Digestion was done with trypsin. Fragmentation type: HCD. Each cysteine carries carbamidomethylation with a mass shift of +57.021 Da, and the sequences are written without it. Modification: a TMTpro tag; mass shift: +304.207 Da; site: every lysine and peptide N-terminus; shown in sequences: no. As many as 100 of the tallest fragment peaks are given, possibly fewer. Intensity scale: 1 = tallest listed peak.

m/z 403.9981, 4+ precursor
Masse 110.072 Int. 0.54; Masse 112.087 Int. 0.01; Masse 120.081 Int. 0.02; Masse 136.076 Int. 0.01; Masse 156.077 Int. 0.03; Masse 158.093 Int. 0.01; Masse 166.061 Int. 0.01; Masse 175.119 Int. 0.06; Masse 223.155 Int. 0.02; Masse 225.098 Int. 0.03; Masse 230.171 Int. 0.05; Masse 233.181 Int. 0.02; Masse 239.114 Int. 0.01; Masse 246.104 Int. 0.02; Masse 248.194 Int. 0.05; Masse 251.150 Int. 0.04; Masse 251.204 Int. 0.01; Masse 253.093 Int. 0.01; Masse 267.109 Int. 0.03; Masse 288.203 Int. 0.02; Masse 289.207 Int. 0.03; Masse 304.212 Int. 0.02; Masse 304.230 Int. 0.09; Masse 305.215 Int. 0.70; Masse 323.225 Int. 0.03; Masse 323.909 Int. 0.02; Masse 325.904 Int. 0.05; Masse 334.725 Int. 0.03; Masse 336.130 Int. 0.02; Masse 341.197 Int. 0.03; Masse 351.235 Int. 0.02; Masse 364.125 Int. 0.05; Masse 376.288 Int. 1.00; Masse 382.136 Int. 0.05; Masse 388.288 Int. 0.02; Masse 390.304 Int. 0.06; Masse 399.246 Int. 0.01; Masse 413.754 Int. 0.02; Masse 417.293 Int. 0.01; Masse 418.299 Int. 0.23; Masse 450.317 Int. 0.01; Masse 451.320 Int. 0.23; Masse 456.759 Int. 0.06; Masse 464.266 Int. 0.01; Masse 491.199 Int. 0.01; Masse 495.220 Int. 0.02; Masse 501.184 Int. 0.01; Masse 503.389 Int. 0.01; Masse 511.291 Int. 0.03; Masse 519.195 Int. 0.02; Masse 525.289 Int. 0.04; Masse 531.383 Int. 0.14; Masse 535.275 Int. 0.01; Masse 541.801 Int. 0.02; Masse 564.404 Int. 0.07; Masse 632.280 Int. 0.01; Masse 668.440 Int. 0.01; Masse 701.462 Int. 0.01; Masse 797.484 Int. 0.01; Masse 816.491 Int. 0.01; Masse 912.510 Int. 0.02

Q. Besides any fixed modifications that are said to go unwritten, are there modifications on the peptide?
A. Yes, deamidation on N5.

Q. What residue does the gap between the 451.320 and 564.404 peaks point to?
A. The distance between the peaks is 113.084, which fits the residue mass of leucine or isoleucine (L/I), 113.084.

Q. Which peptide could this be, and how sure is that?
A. LLHEN[Deamidated]HLK (0.99)

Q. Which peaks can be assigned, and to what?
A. 110.072: imm H | 305.215: tag ion | 334.725: b3 2+ | 351.235: y3 2+ | 364.125: internal HEN[Deamidated]-H2O | 382.136: internal HEN[Deamidated] | 390.304: a1 | 399.246: b4 2+ | 418.299: b1 | 451.320: y1 | 456.759: b5 2+ | 464.266: y5-H2O 2+ | 495.220: internal LHEN[Deamidated] | 503.389: a2 | 519.195: internal HEN[Deamidated]H | 525.289: b6 2+ | 531.383: b2 | 541.801: y6 2+ | 564.404: y2 | 668.440: b3 | 701.462: y3 | 797.484: b4 | 816.491: y4 | 912.510: b5

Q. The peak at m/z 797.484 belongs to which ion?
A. m/z 797.484 is identified as b4, representing the first 4 residues (LLHE), charge 1+.

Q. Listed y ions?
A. y1, y2, y3, y4 and y6.